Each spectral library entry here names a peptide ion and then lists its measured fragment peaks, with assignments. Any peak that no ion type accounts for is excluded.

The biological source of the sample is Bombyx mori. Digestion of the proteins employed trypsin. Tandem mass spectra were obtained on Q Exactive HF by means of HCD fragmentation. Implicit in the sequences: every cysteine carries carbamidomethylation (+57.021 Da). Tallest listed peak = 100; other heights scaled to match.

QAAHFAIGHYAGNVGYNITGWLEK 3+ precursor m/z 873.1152
120.08 (55) <imm. F>
129.10 (47) <y1-H2O>
130.09 (17) <y1-NH3>
136.08 (93) <imm. Y>
147.11 (24) <y1>
159.09 (38) <imm. W>
197.13 (9) <int. IT-H2O>
200.10 (10) <b2>
215.14 (9) <int. IT>
258.15 (16) <y2-H2O>
276.16 (13) <y2>
389.24 (13) <y3>
391.17 (8) <b4-NH3>
458.24 (12) <b9-H2O++>
458.73 (17) <b9-NH3++>
467.24 (14) <b9++>
540.26 (10) <b10-NH3++>
548.77 (9) <b10++>
575.78 (9) <b11-NH3++>
632.34 (14) <y5>
660.82 (8) <b13-H2O++>
661.31 (21) <b13-NH3++>
669.82 (13) <b13++>
710.85 (11) <b14-NH3++>
719.36 (15) <b14++>
733.39 (22) <y6>
739.36 (9) <b15-NH3++>
779.39 (13) <b8-NH3>
796.42 (10) <b8>
867.10 (37) <prec-H2O+++>
867.43 (100) <prec-NH3+++>
877.91 (9) <b17-NH3++>
916.45 (11) <b9-NH3>
960.52 (14) <y8>
1123.59 (10) <y9>
1180.60 (43) <y10>
1279.68 (8) <y11>
1450.74 (14) <y13>
1521.78 (12) <y14>
Probability: 0.99